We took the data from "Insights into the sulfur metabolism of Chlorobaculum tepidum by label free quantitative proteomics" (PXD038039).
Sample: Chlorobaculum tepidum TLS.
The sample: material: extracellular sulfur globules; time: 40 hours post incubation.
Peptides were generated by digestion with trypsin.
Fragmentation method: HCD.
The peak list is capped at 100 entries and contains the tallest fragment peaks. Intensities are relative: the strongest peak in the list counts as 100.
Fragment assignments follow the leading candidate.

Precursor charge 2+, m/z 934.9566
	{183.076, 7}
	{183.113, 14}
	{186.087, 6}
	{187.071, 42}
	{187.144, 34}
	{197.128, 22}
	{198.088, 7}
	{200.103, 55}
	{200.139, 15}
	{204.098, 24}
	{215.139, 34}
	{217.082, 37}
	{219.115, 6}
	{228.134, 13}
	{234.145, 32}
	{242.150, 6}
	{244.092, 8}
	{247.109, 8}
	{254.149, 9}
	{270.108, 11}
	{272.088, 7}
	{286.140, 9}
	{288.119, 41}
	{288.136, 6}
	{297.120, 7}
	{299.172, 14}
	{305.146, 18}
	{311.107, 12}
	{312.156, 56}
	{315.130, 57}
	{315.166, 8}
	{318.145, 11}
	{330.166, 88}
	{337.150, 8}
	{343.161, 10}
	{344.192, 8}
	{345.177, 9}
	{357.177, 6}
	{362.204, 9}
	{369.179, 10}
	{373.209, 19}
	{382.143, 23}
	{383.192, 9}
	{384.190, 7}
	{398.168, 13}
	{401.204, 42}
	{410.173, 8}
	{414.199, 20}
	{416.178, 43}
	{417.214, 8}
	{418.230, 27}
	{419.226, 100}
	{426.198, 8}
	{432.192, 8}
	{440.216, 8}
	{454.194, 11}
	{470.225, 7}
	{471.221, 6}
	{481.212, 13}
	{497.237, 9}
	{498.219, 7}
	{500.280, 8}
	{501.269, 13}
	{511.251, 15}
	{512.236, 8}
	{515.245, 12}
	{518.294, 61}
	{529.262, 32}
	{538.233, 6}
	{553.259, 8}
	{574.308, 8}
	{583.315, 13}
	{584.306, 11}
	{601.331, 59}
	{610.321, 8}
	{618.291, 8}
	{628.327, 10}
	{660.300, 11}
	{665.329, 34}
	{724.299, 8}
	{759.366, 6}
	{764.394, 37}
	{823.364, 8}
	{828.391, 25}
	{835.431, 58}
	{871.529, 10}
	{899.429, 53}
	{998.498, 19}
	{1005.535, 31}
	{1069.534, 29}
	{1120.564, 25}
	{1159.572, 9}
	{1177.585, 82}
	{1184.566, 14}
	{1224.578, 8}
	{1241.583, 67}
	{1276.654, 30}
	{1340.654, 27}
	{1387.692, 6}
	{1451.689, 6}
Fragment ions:
234.145 → y2
362.204 → y3
419.226 → y4
518.294 → y5
665.329 → y6
828.391 → y7
899.429 → y8
998.498 → y9
1069.534 → y10
1184.566 → y11
1241.583 → y12
1340.654 → y13
215.139 → b2
330.166 → b3
401.204 → b4
529.262 → b5
628.327 → b6
344.192 → y3-18
345.177 → y3-17
500.280 → y5-18
501.269 → y5-17
601.331 → y6-64
764.394 → y7-64
835.431 → y8-64
1005.535 → y10-64
1120.564 → y11-64
1177.585 → y12-64
1276.654 → y13-64
1451.689 → y14-17
197.128 → b2-18
312.156 → b3-18
383.192 → b4-18
511.251 → b5-18
512.236 → b5-17
610.321 → b6-18
187.144 → a2
373.209 → a4
186.087 → internal GQ
187.071 → internal DA
200.103 → internal AQ
200.139 → internal QV-28
217.082 → internal TD
219.115 → internal M(+15.99)V-28
228.134 → internal QV
242.150 → internal AVA
244.092 → internal GN(+0.98)A
247.109 → internal M(+15.99)V
270.108 → internal TDA-18
286.140 → internal N(+0.98)AV
288.119 → internal TDA
299.172 → internal AQV
311.107 → internal YM(+15.99)
315.130 → internal DAQ
343.161 → internal VGN(+0.98)A
357.177 → internal N(+0.98)AVA
382.143 → internal AYM(+15.99)
410.173 → internal YM(+15.99)V
414.199 → internal DAQV
416.178 → internal TDAQ
432.192 → internal M(+15.99)VGQ
481.212 → internal VAYM(+15.99)
Rank 1: LTDAQVGN(+0.98)AVAYM(+15.99)VGQSK (very high, 99%)
Bond coverage: 15 of 17
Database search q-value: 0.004
Taxon: Chlorobaculum tepidum
Measured neutral mass: 1867.899 Da